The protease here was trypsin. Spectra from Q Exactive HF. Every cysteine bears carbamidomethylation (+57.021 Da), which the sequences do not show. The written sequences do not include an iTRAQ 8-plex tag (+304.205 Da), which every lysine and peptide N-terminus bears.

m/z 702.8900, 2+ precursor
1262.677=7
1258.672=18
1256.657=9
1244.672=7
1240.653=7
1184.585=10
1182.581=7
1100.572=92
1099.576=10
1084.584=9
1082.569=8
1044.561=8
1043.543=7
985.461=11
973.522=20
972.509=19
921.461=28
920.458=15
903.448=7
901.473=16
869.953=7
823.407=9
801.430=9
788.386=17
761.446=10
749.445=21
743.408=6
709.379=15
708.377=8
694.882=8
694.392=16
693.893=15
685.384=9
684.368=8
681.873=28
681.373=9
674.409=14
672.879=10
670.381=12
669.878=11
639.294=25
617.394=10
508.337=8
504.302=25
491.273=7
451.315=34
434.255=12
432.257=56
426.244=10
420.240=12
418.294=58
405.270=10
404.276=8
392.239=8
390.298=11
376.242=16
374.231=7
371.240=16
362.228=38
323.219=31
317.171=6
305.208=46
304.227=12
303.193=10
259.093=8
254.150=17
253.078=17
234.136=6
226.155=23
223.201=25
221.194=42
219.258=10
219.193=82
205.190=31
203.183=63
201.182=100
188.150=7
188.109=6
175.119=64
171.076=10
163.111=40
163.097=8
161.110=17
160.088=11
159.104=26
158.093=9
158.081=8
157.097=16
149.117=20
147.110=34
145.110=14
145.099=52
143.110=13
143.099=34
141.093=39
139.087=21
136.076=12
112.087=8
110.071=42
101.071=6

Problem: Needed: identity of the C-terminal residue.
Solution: R (arginine).

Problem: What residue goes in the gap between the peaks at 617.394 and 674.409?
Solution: Gap: 57.015 | Match: glycine (G) | Residue mass: 57.021

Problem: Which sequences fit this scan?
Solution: GAALGSPDASVR, 0.99

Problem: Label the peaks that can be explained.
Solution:
* 175.119 = y1
* 432.257 = y4
* 788.386 = y8
* 901.473 = y9
* 972.509 = y10
* 1043.543 = y11
* 362.228 = b1
* 504.302 = b3
* 617.394 = b4
* 674.409 = b5
* 761.446 = b6
* 973.522 = b8
* 1044.561 = b9
* 158.093 = y1-NH3
* 405.270 = a2
* 693.893 = prec-H2O(2+)
* 112.087 = Imm-R-NH3
* 694.392 = prec-H2O(2+) 13C

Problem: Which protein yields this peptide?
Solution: Uncharacterized protein (C7M84_002119, A0A3R7MDS9), residues 319 to 330 (not unique: other genes encoding it, 1).

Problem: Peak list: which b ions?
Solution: b1, b3, b4, b5, b6, b8 and b9.